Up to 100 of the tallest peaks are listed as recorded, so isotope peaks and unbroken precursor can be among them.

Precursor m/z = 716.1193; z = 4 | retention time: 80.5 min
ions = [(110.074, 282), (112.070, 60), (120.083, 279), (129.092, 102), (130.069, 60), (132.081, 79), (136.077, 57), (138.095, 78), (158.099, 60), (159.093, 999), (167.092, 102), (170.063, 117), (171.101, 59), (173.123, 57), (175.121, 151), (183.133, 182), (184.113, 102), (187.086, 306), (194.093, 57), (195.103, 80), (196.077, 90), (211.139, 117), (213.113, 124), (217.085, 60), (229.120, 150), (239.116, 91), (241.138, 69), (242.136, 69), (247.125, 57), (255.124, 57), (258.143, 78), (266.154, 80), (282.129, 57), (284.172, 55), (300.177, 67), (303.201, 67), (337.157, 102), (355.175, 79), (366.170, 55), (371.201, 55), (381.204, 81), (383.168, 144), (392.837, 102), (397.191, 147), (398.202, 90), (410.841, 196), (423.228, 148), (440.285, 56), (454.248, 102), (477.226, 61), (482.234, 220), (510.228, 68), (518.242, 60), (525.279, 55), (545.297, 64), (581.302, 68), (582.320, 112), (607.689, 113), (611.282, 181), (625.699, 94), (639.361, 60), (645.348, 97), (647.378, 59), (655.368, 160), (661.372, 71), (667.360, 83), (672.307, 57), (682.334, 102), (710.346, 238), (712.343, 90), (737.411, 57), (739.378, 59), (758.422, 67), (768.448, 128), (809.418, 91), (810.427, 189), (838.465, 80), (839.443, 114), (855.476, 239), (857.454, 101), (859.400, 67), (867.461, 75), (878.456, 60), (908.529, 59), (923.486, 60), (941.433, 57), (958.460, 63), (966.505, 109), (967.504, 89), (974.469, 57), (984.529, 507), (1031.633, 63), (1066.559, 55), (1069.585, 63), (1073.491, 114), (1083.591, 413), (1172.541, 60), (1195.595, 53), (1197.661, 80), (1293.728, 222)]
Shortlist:
1) (pyro)-QVWVTSGHVEVFTDPLVESLNTHKR (0.90)
Mods: cyclisation to pyroglutamate on the N-terminus
Chemical formula: C129H197N35O39
Intensity explained: 36%
Protein: Glycine--tRNA ligase (glyQS, Q8NNC6)
Fragment assignments: imm H 110.074, imm F 120.083, imm W 159.093, y1 175.121, internal TSGH 383.168, b3 397.191, y11++ 647.378, y5 655.368, y6 768.448, y7-NH3 838.465, y7 855.476, y15++ 878.456, y8-H2O 966.505, y8-H2O isotope 967.504, y8 984.529, y9-NH3 1066.559, y9 1083.591, y11 1293.728

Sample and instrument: The sample under study is from Corynebacterium glutamicum ATCC 13032. Sample conditions: strain: ATCC 13032; genotype: wild type; material: cells; medium: glucose minimal medium; time: late exponential phase; treatment: regular iron; dose: 36 µM iron. The digesting enzyme was trypsin. The instrument used was TripleTOF 6600.